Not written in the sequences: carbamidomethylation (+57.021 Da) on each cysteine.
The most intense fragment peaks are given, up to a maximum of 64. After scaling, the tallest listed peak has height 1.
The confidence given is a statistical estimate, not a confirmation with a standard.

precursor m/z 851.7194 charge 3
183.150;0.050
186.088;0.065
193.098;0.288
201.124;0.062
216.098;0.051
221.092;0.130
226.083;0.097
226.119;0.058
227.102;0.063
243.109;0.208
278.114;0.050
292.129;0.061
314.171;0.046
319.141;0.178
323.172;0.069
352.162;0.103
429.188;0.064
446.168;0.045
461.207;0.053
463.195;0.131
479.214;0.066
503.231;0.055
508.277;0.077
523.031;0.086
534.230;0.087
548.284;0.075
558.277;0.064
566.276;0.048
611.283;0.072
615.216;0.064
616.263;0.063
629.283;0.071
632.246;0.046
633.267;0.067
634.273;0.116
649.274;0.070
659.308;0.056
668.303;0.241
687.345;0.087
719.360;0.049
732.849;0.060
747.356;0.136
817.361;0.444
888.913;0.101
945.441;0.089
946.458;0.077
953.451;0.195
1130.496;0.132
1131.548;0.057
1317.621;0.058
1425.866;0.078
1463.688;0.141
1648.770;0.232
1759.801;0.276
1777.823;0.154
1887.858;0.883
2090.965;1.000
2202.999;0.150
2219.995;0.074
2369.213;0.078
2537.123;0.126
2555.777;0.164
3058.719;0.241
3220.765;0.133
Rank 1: GYNQWQQGQFWGQKPWSQHY
ID confidence: high, 99%
PTMs: none
Molecular formula: C120H153N33O31
Monoisotopic mass: 2552.1410 Da
Precursor mass error: -1.8 ppm
Residues the ladder does not order: G1-Y2, N3-Q4, G8-Q9, F10-K14, P15-W16, S17-Q18, H19-Y20
Assignments:
186.088 → internal QG
193.098 → a2
216.098 → internal SQ
221.092 → b2
243.109 → internal NQ
278.114 → internal YN
319.141 → y2
429.188 → y3-H2O
446.168 → b4-NH3
463.195 → b4
534.230 → y4
632.246 → b5-NH3
649.274 → b5
817.361 → y6
888.913 → y14^2
1463.688 → y11
1648.770 → y13
1759.801 → y14-NH3
1887.858 → y15-NH3
2090.965 → y16

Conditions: The sample was prepared from Homo sapiens. The peptides were not produced by a protease digestion step. Acquisition was done on Q Exactive HF.